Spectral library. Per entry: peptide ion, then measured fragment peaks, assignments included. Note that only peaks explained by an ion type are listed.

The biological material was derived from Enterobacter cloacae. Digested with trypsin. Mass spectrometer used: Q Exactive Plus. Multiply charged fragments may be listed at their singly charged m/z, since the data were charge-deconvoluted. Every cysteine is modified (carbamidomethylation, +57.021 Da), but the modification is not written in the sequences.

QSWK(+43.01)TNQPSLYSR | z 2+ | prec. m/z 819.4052
136.076 4 immonium Y
159.092 23 immonium W
175.120 13 y1
185.092 3 internal-PS
188.103 3 a2
198.088 7 b2-18
216.098 5 b2
262.152 17 y2
384.167 5 b3-18
385.153 4 b3-17
402.180 4 b3
425.214 11 y3
625.332 5 y5
705.365 5 y6-17
722.385 100 y6
810.411 10 precursor-18^2
833.415 8 y7-17
850.448 18 y7
964.490 41 y8
1047.519 8 y9-18
1065.535 79 y9
1219.608 8 y10-17
1236.633 4 y10
Posterior probability: 90%

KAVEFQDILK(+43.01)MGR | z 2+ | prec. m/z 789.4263
120.081 16 immonium F
175.119 18 y1
183.114 6 b2-17
200.140 10 b2
232.141 12 y2
281.198 10 b3-18
299.208 16 b3
363.182 13 y3
410.242 7 b4-18
428.252 8 b4
534.285 8 y4
575.323 8 b5
647.372 10 y5
760.454 13 y6
818.409 12 b7
858.460 5 y7-17
875.477 11 y7
931.502 7 b8
986.517 10 y8-17
1003.543 17 y8
1133.584 9 y9-17
1150.603 22 y9
1262.627 11 y10-17
1279.647 24 y10
1361.708 10 y11-17
1378.724 11 y11
1432.738 12 y12-17
1449.760 7 y12
1577.844 100 precursor
Posterior probability: 90%

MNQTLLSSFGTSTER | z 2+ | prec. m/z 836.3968
650.310 18 y6
797.383 14 y7
884.419 33 y8
971.447 100 y9
1084.525 67 y10
1197.612 20 y11
1298.654 23 y12
Posterior probability: 90%